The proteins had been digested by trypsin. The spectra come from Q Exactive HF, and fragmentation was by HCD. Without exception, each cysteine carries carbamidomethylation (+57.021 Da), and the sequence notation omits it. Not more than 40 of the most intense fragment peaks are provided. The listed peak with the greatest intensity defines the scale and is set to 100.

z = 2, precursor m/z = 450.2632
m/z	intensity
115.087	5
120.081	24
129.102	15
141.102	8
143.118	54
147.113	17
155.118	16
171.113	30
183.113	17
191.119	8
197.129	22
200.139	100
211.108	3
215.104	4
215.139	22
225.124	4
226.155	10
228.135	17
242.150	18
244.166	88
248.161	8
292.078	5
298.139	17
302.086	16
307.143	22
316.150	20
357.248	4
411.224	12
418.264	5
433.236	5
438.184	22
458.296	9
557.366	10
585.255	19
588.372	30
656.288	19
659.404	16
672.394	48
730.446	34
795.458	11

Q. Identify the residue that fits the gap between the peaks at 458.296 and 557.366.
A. Spacing 99.070 -> valine (V), residue mass 99.068.

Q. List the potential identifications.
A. {"NIDVTIPK": 0.99}

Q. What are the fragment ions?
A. y1 at 147.113 | y2 at 244.166 | y3 at 357.248 | y4 at 458.296 | y5 at 557.366 | y6 at 672.394 | b2 at 228.135 | y1-18 at 129.102 | y2-18 at 226.155 | b2-17 at 211.108 | a2 at 200.139 | int. DVT-18 at 298.139 | int. DVT at 316.150
Likely interfering peptide: GLAAGLGITK, 2+, precursor 450.78. Ions: b2 at 171.113 | b3 at 242.150 | y2 at 248.161 | y4 at 418.264 | y6 at 588.372 | y7 at 659.404 | y8 at 730.446